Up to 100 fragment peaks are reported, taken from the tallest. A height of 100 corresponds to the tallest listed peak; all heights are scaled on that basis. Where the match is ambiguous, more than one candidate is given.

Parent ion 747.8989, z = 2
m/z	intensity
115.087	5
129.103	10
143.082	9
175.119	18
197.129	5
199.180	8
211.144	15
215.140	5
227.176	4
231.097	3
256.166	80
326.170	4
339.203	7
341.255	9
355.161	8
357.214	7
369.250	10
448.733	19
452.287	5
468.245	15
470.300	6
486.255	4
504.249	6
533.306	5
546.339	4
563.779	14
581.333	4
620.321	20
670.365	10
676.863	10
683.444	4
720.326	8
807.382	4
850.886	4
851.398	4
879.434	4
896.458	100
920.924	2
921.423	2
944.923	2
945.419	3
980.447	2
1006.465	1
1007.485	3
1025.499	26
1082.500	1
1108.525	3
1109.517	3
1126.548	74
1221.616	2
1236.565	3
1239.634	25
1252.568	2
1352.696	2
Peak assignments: 115.087 [a2]; 143.082 [b2]; 175.119 [y1]; 197.129 [int(IT-18)]; 199.180 [int(II-28)]; 215.140 [int(IT)]; 227.176 [int(II)]; 231.097 [int(TE)]; 256.166 [b3]; 341.255 [a4]; 369.250 [b4]; 448.733 [y7^2]; 452.287 [b5-18]; 470.300 [b5]; 504.249 [y8-18^2]; 533.306 [y4]; 563.779 [y9^2]; 581.333 [b6-18]; 620.321 [y10^2]; 670.365 [y5]; 676.863 [y11^2]; 879.434 [y7-17]; 896.458 [y7]; 1007.485 [y8-18]; 1025.499 [y8]; 1109.517 [y9-17]; 1126.548 [y9]; 1221.616 [y10-18]; 1239.634 [y10]
Rank 1: AAIITEPEHTKER
Confidence in the match: 99%
Runners-up: nothing close
Chemical formula: C64H107N19O22; Precursor error: -0.4 ppm; Share of listed intensity explained: 80%; From protein: Protein RCC2 (Rcc2, Q8BK67); Location: 80-92; Species: Mus musculus; Neutral mass: 1493.783 Da; Specificity: one end was not made by the enzyme; Residues whose order the peaks leave open: P7-E8, T10-E12

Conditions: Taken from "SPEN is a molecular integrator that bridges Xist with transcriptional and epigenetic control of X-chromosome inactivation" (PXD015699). The biological source of the sample is Mus musculus. Nuclear extracts from 50 million cells, sonication and Benzonase digestion, overnight GFP-trap magnetic agarose immunoprecipitation, five washes. Recorded for this sample: material: nuclear extract; extract: GFP-trap immunoprecipitate. Digestion protease: trypsin. The mass spectrometer used was Q Exactive HF-X, with HCD as the fragmentation method.